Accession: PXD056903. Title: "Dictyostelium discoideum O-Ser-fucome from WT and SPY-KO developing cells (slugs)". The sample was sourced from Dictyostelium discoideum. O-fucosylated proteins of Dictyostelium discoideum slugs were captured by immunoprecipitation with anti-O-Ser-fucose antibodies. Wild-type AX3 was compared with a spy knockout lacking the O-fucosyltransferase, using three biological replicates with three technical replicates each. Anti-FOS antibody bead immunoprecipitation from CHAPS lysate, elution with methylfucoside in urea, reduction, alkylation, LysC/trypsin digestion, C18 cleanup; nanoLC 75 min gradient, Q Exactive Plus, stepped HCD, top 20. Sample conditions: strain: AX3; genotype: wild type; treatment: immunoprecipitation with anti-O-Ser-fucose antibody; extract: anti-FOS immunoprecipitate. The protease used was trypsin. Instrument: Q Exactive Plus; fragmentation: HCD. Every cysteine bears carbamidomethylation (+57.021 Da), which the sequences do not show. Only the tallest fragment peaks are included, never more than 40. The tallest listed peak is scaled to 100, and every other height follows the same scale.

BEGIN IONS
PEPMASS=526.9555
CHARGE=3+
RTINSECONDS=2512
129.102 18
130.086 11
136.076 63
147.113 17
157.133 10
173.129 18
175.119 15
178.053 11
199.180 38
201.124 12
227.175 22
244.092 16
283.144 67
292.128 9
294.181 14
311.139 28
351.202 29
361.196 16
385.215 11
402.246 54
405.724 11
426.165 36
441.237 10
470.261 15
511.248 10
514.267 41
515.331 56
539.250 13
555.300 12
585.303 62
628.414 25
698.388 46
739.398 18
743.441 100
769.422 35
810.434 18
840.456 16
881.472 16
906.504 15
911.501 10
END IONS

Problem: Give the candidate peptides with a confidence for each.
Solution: IINEPTAAALAYGFK - 0.99

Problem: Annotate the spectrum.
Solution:
147.113 → y1+
294.181 → y2+
351.202 → y3+
514.267 → y4+
585.303 → y5+
698.388 → y6+
769.422 → y7+
385.215 → y7++
840.456 → y8+
911.501 → y9+
555.300 → y11++
227.175 → b2+
470.261 → b4+
739.398 → b7+
810.434 → b8+
881.472 → b9+
129.102 → y1-H2O+
130.086 → y1-NH3+
199.180 → a2+
244.092 → internal-NE
292.128 → internal-AYG
136.076 → immonium Y
Another precursor seems to contribute: FYDILGVAR [z=2] - y1+ 175.119, b2+ 311.139, y4+ 402.246, b3+ 426.165, y5+ 515.331, b4+ 539.250, y6+ 628.414, y7+ 743.441, y8+ 906.504